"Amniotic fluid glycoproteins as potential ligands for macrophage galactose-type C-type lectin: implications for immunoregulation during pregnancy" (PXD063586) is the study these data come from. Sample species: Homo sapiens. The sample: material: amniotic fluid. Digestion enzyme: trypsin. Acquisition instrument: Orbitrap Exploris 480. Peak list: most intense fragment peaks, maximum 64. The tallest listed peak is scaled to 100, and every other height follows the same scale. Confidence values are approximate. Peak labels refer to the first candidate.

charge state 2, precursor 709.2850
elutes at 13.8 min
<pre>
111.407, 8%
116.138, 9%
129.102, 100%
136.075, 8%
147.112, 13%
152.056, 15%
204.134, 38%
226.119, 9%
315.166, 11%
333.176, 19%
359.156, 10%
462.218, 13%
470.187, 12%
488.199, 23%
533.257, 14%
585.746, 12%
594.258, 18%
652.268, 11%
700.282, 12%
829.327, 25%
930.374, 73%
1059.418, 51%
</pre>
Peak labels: y1 +K (147.112), y2 +G (204.134), y3 +E (333.176), y4 +E (462.218), y5 +A (533.257), y7 +C(+45.99)F (829.327), y8 +T (930.374), y9 +E (1059.418), y10²⁺ +K (594.258), b3 +DDK (359.156), b4 +E (488.199), y1-H2O (129.102), y3-H2O (315.166), y10-NH3²⁺ (585.746), b4-H2O (470.187), precursor-H2O²⁺ (700.282)
Likeliest peptide: DDKETC(+45.99)FAEEGK 0.99
PTMs: methylthio (MMTS) blocking on C6
Monoisotopic mass: 1416.5537 Da
Error: +1.2 ppm
Bond coverage: 9 of 11
Precursor neutral mass: 1416.555 Da
Residues the ladder does not order: C6-F7